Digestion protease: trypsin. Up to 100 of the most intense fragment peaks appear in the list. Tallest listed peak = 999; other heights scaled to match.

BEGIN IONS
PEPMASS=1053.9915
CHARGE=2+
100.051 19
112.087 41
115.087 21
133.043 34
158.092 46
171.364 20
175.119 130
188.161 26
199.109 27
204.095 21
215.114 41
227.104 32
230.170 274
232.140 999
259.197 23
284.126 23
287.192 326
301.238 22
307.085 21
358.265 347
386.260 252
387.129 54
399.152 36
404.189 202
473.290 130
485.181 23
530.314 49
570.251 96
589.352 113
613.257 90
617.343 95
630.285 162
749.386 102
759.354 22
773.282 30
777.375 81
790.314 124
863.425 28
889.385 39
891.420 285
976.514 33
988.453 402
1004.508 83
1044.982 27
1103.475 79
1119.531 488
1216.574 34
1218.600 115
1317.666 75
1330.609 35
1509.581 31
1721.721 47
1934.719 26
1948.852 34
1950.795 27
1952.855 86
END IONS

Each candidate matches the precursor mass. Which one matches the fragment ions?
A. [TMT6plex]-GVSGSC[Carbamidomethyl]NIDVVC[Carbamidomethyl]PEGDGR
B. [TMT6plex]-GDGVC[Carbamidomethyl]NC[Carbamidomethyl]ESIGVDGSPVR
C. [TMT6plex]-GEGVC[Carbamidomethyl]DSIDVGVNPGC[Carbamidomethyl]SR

It's A: [TMT6plex]-GVSGSC[Carbamidomethyl]NIDVVC[Carbamidomethyl]PEGDGR. How many b and y ions does each candidate match? 22 for A, 2 for B and 2 for C.

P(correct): 0.99
Fragment assignments: 175.119 (y1) | 232.140 (y2) | 404.189 (y4) | 630.285 (y6) | 790.314 (y7) | 889.385 (y8) | 988.453 (y9) | 1103.475 (y10) | 1216.574 (y11) | 1330.609 (y12) | 1721.721 (y16) | 287.192 (b1) | 386.260 (b2) | 473.290 (b3) | 530.314 (b4) | 617.343 (b5) | 777.375 (b6) | 891.420 (b7) | 1004.508 (b8) | 1119.531 (b9) | 1218.600 (b10) | 1317.666 (b11) | 158.092 (y1-NH3) | 215.114 (y2-NH3) | 613.257 (y6-NH3) | 773.282 (y7-NH3) | 259.197 (a1) | 358.265 (a2) | 589.352 (a5) | 749.386 (a6) | 863.425 (a7) | 976.514 (a8) | 1044.982 (prec-H2O++) | 199.109 (int. PE-CO) | 227.104 (int. PE) | 284.126 (int. PEG) | 399.152 (int. PEGD) | 112.087 (imm R-NH3) | 133.043 (imm C(cam)) | 230.170 (intact tag)